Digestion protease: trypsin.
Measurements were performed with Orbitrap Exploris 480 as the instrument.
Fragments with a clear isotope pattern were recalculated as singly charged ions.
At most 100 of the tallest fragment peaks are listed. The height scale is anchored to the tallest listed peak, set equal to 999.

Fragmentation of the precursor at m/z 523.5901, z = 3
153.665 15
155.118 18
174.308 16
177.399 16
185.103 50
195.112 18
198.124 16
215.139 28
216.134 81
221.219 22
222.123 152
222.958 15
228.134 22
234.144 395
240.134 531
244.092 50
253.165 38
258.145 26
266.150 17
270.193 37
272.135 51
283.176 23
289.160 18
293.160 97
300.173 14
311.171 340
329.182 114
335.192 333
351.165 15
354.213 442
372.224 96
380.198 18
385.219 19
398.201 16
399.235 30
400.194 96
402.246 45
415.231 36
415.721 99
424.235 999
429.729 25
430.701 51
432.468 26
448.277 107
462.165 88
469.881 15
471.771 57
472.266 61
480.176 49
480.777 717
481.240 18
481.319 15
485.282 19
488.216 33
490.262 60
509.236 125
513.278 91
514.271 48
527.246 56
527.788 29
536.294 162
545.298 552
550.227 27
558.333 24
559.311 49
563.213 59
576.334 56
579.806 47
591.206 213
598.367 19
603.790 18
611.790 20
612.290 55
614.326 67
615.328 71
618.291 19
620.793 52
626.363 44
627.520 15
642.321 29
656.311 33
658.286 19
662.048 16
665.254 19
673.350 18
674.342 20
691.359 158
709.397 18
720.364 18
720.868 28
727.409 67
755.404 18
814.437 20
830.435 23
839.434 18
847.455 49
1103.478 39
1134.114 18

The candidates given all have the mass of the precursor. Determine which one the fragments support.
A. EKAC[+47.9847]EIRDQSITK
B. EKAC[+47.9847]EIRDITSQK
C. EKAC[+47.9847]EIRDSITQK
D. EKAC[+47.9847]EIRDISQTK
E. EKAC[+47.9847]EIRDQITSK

Pick E, EKAC[+47.9847]EIRDQITSK. Matched b and y ion counts: 13 for A, 12 for B, 12 for C, 12 for D and 15 for E.

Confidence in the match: 90%
Peak labels:
y(2): 234.14
y(3): 335.19
y(4): 448.28
y(5): 576.33
y(6): 691.36
y(7): 847.46
y(7)++: 424.24
y(8)++: 480.78
y(9)++: 545.30
y(10)++: 620.79
y(11)++: 656.31
y(12)++: 720.36
b(2): 258.15
b(3): 329.18
b(4): 480.18
y(2)-H2O: 216.13
y(5)-NH3: 559.31
y(6)-H2O: 673.35
y(6)-NH3: 674.34
y(7)-NH3: 830.44
y(7)-H2O++: 415.23
y(7)-NH3++: 415.72
y(8)-H2O++: 471.77
y(8)-NH3++: 472.27
y(9)-H2O++: 536.29
y(10)-H2O++: 611.79
b(2)-H2O: 240.13
b(3)-H2O: 311.17
b(4)-H2O: 462.17
b(5)-H2O: 591.21
b(7)-H2O++: 430.70
b(8)-H2O++: 488.22
b(9)-H2O: 1103.48
internal IT: 215.14
internal DQ: 244.09
internal IR: 270.19
internal RD: 272.14
internal IRD: 385.22
internal EIR: 399.24
internal RDQ: 400.19
internal IRDQ: 513.28
internal C[+47.9847]EIR: 550.23
y(12)++ M+1: 720.87